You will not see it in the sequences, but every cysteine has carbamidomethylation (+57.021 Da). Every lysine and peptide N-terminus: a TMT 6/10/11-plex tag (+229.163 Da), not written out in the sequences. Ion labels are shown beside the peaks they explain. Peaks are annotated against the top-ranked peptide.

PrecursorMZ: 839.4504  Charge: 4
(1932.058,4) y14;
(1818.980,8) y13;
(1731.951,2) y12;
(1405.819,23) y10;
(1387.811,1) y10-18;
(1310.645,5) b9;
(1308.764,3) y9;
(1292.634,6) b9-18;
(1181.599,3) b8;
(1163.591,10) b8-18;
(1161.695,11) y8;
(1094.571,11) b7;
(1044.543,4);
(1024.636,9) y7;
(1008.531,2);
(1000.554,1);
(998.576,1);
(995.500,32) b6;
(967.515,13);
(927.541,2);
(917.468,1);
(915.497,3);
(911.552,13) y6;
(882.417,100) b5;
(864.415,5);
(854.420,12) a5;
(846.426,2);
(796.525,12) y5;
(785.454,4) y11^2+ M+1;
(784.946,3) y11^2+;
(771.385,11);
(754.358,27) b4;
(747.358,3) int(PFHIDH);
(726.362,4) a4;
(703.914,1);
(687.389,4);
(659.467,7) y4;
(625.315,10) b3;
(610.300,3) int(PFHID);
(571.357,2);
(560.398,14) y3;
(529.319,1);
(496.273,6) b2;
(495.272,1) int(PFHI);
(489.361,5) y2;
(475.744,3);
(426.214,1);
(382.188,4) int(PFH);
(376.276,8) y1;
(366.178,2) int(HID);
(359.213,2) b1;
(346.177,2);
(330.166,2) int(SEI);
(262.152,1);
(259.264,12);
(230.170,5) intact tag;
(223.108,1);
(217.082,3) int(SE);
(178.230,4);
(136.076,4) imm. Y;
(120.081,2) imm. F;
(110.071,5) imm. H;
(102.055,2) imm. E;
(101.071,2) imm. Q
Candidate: EHEEQIVSEILSYYPFHIDHVALK
Reliability: secure
Mods: only the fixed ones
Chemical formula: C150[13C]8H238N34[15N]2O44
Calculated mass: 3353.7702 Da
Precursor error: +0.7 ppm
Bonds covered: 23 of 23
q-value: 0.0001
Protein match: Spore coat protein S (cotS, P46914)
Protein positions: 5-28
Protein's organism: Bacillus subtilis

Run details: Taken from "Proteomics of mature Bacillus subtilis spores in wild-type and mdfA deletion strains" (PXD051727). The biological material was derived from Bacillus subtilis PY79. Sample conditions: strain: PY79; material: mature spores; extract: high pH reversed-phase peptide fraction; fraction: 5. The proteins underwent trypsin digestion. Which instrument? Orbitrap Fusion.